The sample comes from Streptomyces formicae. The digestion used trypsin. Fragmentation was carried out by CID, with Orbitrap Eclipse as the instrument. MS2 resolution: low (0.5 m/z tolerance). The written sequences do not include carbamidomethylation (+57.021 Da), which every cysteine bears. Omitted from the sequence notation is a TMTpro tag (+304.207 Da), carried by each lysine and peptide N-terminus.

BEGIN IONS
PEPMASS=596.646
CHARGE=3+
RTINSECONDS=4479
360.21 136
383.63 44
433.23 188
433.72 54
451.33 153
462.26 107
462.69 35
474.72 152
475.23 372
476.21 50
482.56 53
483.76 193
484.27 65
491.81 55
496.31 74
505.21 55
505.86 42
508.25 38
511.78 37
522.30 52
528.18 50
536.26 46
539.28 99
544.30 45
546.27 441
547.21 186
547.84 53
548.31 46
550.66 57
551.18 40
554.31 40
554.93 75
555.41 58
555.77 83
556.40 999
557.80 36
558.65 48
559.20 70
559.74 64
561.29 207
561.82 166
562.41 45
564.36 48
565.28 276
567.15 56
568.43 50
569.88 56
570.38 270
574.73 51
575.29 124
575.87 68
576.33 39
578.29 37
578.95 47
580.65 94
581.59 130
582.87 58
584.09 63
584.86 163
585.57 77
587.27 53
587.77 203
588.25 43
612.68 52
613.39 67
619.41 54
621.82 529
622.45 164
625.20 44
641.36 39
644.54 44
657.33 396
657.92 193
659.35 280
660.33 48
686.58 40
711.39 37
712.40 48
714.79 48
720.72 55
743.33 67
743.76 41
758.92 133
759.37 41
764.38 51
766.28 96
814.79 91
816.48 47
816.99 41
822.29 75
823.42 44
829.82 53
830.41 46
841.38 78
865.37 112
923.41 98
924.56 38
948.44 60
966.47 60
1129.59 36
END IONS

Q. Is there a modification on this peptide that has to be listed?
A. No, none to report.

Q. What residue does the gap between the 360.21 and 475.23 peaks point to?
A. The peaks are 115.02 apart, matching aspartate (D) with residue mass 115.03.

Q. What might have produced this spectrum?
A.
- GQEFVTYLADGQR	very high, 99%

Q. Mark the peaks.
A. 556.40 -> b7-H2O(2+) | 621.82 -> b8(2+) | 546.27 -> y5 | 657.33 -> b9(2+) | 475.23 -> y4 | 659.35 -> y6 | 565.28 -> b7(2+) | 483.76 -> b6(2+) | 547.21 -> y5 M+1 | 474.72 -> b6-H2O(2+) | 360.21 -> y3 | 865.37 -> b5 | 462.26 -> a2 or y8(2+) | 923.41 -> y8 | 766.28 -> b4 | 966.47 -> b6 | 619.41 -> b3 | 476.21 -> y4 M+1 | 660.33 -> y6 M+1 | 924.56 -> y8 M+1 | 511.78 -> y9(2+) | 1129.59 -> b7